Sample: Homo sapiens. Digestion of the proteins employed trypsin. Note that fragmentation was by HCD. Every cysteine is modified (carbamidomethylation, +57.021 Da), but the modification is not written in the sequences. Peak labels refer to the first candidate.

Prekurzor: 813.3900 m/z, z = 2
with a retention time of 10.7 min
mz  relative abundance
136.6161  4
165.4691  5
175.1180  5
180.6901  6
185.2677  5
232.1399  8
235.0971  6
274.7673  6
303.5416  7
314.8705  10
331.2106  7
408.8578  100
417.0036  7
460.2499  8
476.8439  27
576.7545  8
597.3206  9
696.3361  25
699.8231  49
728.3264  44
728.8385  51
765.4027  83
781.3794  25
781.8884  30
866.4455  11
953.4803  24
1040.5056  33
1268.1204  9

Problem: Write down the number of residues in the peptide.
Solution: Number of residues: 16.

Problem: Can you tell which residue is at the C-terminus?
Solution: Arginine, i.e. R.

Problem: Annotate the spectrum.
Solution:
m/z 175.1180: y1
m/z 232.1399: y2
m/z 331.2106: y3
m/z 460.2499: y4
m/z 597.3206: y5
m/z 765.4027: y7
m/z 866.4455: y8
m/z 953.4803: y9
m/z 1040.5056: y10
m/z 699.8231: y13++
m/z 728.3264: y14++
m/z 696.3361: y14-CH4SO++

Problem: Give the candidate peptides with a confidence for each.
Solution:
- GLGPNM(ox)SSTPAHEVGR, 99%

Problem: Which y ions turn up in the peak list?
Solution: y1, y2, y3, y4, y5, y7, y8, y9, y10, y13 and y14.